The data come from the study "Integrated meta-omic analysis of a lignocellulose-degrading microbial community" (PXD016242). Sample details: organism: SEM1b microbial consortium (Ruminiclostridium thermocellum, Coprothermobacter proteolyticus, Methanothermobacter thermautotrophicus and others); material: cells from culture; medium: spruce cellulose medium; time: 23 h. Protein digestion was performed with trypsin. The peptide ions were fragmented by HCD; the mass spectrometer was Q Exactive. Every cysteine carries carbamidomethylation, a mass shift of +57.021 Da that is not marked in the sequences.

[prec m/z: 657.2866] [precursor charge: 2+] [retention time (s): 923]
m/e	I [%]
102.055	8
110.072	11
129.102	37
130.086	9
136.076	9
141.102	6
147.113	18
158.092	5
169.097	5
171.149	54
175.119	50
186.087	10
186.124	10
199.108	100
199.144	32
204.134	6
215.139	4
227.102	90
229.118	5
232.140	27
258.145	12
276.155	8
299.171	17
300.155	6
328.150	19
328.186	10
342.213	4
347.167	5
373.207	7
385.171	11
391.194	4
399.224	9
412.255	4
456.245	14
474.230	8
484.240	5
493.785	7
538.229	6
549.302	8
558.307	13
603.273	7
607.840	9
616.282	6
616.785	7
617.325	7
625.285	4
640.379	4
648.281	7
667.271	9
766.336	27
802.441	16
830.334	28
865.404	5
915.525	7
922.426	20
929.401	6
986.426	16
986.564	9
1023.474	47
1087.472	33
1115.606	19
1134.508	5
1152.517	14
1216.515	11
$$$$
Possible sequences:
* PETGVYEM(+15.99)TDR (99%)
Elemental formula: C54H84N14O22S | Calculated monoisotopic mass: 1312.5605 Da | Precursor error: -1.4 ppm | Share of listed intensity explained: 58% | Bond coverage: 9 of 10 | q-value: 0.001 | Protein match: Protein translocase subunit SecD (secD, A3DDV9) | Position in protein: 140-150 | Organism: Acetivibrio thermocellus | Precursor neutral mass: 1312.559 Da | Specificity: one end was not made by the enzyme
Peak labels: {"imm. E": 102.06, "imm. Y": 136.08, "y1-NH3+": 158.09, "y1+": 175.12, "a2+": 199.11, "b2+": 227.10, "internal-TGV": 258.15, "a3+": 300.16, "b3+": 328.15, "b4+": 385.17, "y3+": 391.19, "a5+": 456.25, "y4-CH4SO+": 474.23, "b5+": 484.24, "y4+": 538.23, "y5-CH4SO+": 603.27, "parent-CH4SO++": 625.29, "parent-H2O++": 648.28, "y5+": 667.27, "y6-CH4SO+": 766.34, "y6+": 830.33, "y7-CH4SO+": 865.40, "y8-CH4SO+": 922.43, "y7+": 929.40, "y8+": 986.43, "y9-CH4SO+": 1023.47, "y9+": 1087.47, "y10-CH4SO+": 1152.52, "y10+": 1216.52}